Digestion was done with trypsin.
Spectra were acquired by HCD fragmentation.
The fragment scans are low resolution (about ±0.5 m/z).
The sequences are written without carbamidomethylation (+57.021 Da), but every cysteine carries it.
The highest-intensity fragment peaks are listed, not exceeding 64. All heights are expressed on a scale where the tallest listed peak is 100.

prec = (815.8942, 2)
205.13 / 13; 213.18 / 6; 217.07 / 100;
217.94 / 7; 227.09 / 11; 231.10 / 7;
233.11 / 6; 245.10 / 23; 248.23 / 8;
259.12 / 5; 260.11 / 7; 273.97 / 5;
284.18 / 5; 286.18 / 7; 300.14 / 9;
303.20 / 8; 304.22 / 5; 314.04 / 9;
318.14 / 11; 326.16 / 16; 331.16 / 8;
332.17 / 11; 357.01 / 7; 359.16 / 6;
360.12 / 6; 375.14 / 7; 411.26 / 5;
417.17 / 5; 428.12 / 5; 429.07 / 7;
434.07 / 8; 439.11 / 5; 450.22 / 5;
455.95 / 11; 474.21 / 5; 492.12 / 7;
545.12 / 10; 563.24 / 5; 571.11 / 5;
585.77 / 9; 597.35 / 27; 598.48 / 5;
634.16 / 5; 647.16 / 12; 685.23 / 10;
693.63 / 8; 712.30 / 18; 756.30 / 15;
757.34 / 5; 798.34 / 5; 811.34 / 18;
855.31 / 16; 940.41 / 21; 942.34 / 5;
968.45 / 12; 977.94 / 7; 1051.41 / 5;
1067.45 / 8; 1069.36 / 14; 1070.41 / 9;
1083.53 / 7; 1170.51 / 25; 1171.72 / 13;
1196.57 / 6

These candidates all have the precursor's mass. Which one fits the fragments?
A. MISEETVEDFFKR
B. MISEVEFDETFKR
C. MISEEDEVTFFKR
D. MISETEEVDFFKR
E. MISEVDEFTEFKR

D, namely MISETEEVDFFKR. Matches (b and y ions) = 10 for A, 8 for B, 8 for C, 12 for D and 7 for E.

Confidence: 99%
Assigned peaks: 303.20 y2, 450.22 y3, 597.35 y4, 712.30 y5, 811.34 y6, 940.41 y7, 1069.36 y8, 1170.51 y9, 585.77 y9²⁺, 245.10 b2, 332.17 b3, 286.18 y2-NH3, 1051.41 y8-H2O, 227.09 b2-H2O, 314.04 b3-H2O, 545.12 b5-NH3, 217.07 a2, 598.48 y4 M+1, 1070.41 y8 M+1